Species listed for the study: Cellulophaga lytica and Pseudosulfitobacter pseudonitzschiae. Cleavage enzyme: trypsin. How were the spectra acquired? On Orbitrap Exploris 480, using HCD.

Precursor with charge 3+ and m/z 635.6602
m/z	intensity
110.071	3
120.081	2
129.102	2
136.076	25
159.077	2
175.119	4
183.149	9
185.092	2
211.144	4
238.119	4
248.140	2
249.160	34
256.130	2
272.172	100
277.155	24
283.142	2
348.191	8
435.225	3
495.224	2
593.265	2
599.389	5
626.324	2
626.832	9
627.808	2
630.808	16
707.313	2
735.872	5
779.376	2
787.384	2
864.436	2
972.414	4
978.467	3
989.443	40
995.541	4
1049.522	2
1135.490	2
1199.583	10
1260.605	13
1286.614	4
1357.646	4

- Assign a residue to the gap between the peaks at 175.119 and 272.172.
  The peaks are 97.053 apart, matching proline (P) with residue mass 97.053.

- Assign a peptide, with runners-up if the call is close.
  YLASPIPNANGPHVSDPR (prob. 99%)

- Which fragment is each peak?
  {"272.172": "y2", "249.160": "a2", "136.076": "immonium Y", "277.155": "b2", "630.808": "y12^2", "1260.605": "y12", "183.149": "PI-CO internal", "348.191": "b3", "735.872": "y14^2", "211.144": "PI internal", "238.119": "ASP-H2O internal", "175.119": "y1", "110.071": "immonium H", "435.225": "b4", "978.467": "y9", "256.130": "ASP internal", "864.436": "y8", "283.142": "PNA internal", "185.092": "SP internal", "1049.522": "y10", "159.077": "AS internal"}